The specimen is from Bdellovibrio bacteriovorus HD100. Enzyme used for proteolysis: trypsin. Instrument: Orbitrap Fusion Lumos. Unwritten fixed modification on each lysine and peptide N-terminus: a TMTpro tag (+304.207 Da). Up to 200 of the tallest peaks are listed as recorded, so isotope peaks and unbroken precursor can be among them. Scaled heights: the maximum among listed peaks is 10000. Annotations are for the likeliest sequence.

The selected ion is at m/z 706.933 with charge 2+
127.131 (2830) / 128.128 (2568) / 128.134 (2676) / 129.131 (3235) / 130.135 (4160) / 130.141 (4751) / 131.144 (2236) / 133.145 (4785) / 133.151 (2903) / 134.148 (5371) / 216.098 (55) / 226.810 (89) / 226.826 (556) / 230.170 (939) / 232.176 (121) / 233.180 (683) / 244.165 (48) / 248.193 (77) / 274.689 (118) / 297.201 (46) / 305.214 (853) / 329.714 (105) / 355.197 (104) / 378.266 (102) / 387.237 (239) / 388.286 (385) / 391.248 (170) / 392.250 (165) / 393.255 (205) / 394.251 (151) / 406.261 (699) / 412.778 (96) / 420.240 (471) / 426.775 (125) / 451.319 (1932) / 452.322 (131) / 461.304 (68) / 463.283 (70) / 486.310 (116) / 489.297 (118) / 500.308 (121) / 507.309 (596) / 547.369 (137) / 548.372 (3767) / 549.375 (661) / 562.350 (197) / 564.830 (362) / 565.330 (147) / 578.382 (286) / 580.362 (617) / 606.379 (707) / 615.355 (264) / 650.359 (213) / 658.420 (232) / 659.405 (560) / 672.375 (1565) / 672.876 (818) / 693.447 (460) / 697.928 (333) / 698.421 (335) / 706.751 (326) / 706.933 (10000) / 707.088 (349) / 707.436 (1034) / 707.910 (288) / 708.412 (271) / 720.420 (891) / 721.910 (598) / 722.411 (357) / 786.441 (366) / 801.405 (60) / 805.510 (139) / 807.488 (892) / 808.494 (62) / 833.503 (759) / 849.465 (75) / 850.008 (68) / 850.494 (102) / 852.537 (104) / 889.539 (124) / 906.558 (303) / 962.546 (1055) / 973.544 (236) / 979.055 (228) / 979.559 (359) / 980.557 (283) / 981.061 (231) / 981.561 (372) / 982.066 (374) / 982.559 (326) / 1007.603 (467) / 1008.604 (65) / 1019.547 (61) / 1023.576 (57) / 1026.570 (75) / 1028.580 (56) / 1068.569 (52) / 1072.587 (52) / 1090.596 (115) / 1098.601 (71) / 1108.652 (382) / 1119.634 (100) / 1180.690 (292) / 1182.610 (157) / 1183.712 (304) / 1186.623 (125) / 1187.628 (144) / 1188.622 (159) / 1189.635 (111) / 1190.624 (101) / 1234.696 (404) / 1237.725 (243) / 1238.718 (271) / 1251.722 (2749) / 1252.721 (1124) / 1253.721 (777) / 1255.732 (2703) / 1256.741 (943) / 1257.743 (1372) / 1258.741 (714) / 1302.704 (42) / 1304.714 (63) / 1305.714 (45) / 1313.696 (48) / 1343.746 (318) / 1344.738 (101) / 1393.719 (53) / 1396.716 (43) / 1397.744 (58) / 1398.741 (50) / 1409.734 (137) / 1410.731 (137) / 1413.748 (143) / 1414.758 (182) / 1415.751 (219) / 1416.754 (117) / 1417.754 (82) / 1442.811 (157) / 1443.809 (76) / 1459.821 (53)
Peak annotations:
m/z 127.131: reporter ion
m/z 128.128: reporter ion
m/z 128.134: reporter ion
m/z 129.131: reporter ion
m/z 130.135: reporter ion
m/z 130.141: reporter ion
m/z 131.144: reporter ion
m/z 133.145: reporter ion
m/z 133.151: reporter ion
m/z 134.148: reporter ion
m/z 305.214: whole tag
m/z 378.266: a1+
m/z 406.261: b1+
m/z 451.319: y1+
m/z 452.322: y1+ iso1
m/z 489.297: b2-H2O+
m/z 507.309: b2+
m/z 562.350: y2-H2O+
m/z 578.382: a3+
m/z 580.362: y2+
m/z 606.379: b3+
m/z 693.447: y3+
m/z 697.928: prec-H2O++
m/z 698.421: prec-NH3++
m/z 706.933: prec++
m/z 707.436: prec++ iso1
m/z 720.420: b4+
m/z 805.510: a5+
m/z 807.488: y4+
m/z 808.494: y4+ iso1
m/z 833.503: b5+
m/z 906.558: y5+
m/z 962.546: b6+
m/z 1007.603: y6+
m/z 1008.604: y6+ iso1
ID: TTVNLEK (confidence 0.95)
PTMs: only the fixed ones | Calculated monoisotopic mass: 1411.8532 Da | Share of listed intensity explained: 62% | Bond coverage: 6 of 6 | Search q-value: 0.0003 | Protein match: Uncharacterized protein (Bd2746, Q6MJM7) | Location: 198-204 | Protein's organism: Bdellovibrio bacteriovorus | Neutral mass: 1411.851 Da
Likely also present: DKFETNVQPK (3+), giving y2+ 548.372, b2+ 852.537, y5+ 889.539, y7+ 1119.634, b6+ 1343.746, b7+ 1442.811